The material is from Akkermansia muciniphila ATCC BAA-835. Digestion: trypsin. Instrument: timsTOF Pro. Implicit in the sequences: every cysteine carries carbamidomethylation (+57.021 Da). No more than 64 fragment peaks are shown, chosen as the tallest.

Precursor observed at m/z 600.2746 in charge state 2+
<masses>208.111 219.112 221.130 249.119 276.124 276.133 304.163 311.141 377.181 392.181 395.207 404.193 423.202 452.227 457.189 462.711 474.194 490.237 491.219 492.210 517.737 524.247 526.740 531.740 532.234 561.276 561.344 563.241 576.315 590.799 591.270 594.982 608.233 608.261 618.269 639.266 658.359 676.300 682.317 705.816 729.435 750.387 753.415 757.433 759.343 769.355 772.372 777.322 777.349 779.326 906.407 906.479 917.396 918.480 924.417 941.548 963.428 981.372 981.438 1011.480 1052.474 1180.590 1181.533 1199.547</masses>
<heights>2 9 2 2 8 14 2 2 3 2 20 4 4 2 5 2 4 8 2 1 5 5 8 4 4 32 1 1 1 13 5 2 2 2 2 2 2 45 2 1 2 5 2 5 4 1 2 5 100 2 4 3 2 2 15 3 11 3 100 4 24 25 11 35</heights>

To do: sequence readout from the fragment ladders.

For precursor m/z 600.2746 and charge 2+: neutral mass 1198.535 Da.

From a start of water plus a proton (19.018), the y ions read from the C-terminal end:
y2 304.163: +285.145 = tentatively E + R, or V + W, order unknown
y3 490.237: +186.074 = W
y4 561.276: +71.039 = A
y5 676.300: +115.024 = D
y6 777.349: +101.049 = T
y7 924.417: +147.068 = F
y8 981.438: +57.021 = G
y9 1052.474: +71.036 = A
MH+ - last y ion: 147.07 = F

The b series goes from the N-terminus, and its starting value is a proton (1.007):
b2 219.112: +218.105 = tentatively A + F, order unknown
b3 276.133: +57.021 = G
b4 423.202: +147.069 = F
b5 524.247: +101.045 = T
b6 639.266: +115.019 = D

The steps fix FAGFTDAW<285.145>, where a mass stands for residues that they leave open.

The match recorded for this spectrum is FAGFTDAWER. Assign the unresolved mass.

285.145: ER, 285.144 by calculation
The whole peptide comes to 1198.541 Da, against 1198.535 measured.

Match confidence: 0.99
Ion assignments: b2 = 219.112 | b3 = 276.133 | y2 = 304.163 | internal-AGFT = 377.181 | a4 = 395.207 | b4 = 423.202 | y7 2+ = 462.711 | internal-TDAW = 474.194 | y3 = 490.237 | y8 2+ = 491.219 | y9-H2O 2+ = 517.737 | b5 = 524.247 | y9 2+ = 526.740 | y4 = 561.276 | precursor-H2O 2+ = 591.270 | b6 = 639.266 | y5 = 676.300 | y6-H2O = 759.343 | y6 = 777.349 | y7-H2O = 906.407 | y7 = 924.417 | y8-H2O = 963.428 | y8 = 981.438 | y9 = 1052.474 | precursor = 1199.547